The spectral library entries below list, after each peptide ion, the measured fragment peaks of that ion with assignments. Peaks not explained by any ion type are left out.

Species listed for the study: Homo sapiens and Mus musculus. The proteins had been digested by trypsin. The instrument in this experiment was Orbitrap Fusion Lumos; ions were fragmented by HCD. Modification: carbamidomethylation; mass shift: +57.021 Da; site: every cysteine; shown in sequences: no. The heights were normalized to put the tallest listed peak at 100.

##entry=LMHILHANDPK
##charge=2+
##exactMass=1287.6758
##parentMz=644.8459
Mass  relative abundance  ion
147.113  25  y1
226.155  14  y2-H2O
244.166  100  y2
382.191  33  b3
438.174  8  int(HAND)
495.275  14  b4
522.783  25  y9 2+
608.358  17  b5
635.841  19  precursor-H2O 2+
681.330  18  y6
745.416  8  b6
794.414  27  y7
816.449  8  b7
907.496  15  y8
1045.523  86  b9
1114.584  10  a10
1142.573  14  b10
END
Estimated probability: 99%

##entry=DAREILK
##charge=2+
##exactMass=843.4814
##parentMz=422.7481
Mass  relative abundance  ion
147.113  47  y1
159.076  4  a2
187.071  2  b2
236.611  2  b4 2+
242.186  3  y2-H2O
260.197  15  y2
293.154  2  b5 2+
343.173  6  b3
357.188  2  int(ARE)
365.235  43  y6 2+
373.281  3  y3
413.743  2  precursor-H2O 2+
414.235  6  precursor-NH3 2+
444.220  6  a4
455.189  5  b4-NH3
470.272  8  int(AREI)
472.215  38  b4
502.324  2  y4
557.304  31  a5
568.273  3  b5-NH3
585.299  100  b5
641.398  4  y5-NH3
658.424  3  y5
670.388  41  a6
698.383  83  b6
END
Estimated probability: 99%

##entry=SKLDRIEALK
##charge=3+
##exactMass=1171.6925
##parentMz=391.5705
Mass  relative abundance  ion
147.113  52  y1
198.123  6  b2-H2O
199.108  5  b2-NH3
216.134  16  b2
260.197  11  y2
329.218  6  b3
331.234  8  y3
365.236  12  y6 2+
385.220  5  int(LDR)
421.740  5  b7 2+
422.748  17  y7 2+
457.259  8  b8 2+
479.290  100  y8 2+
543.338  9  y9 2+
842.472  11  b7
885.515  7  a8
913.509  21  b8
END
Estimated probability: 99%

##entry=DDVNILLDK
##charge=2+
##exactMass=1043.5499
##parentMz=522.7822
Mass  relative abundance  ion
147.113  11  y1
200.139  7  int(NI-CO)
203.066  22  a2
214.119  9  int(VN)
227.176  3  int(IL)
228.135  9  int(NI)
231.061  38  b2
262.140  28  y2
302.134  3  a3
312.119  3  b3-H2O
327.203  6  int(VNI)
330.130  11  b3
341.219  12  int(NIL)
342.202  3  int(LLD)
375.224  32  y3
440.287  3  int(VNIL)
444.173  12  b4
454.303  4  int(NILL)
488.308  45  y4
557.257  8  b5
601.392  33  y5
698.408  10  y6-NH3
715.434  100  y6
797.477  3  y7-NH3
814.502  46  y7
END
Estimated probability: 99%

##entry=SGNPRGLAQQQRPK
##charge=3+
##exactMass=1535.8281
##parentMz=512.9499
Mass  relative abundance  ion
145.061  24  b2
507.273  38  precursor-NH3 3+
528.325  72  y4
631.359  65  y11-NH3 2+
639.357  36  y5-NH3
639.873  80  y11 2+
656.383  67  y5
664.351  100  b7-H2O
682.363  28  b7
688.381  26  y12-NH3 2+
725.404  45  y13 2+
753.399  67  b8
881.458  40  b9
END
Estimated probability: 99%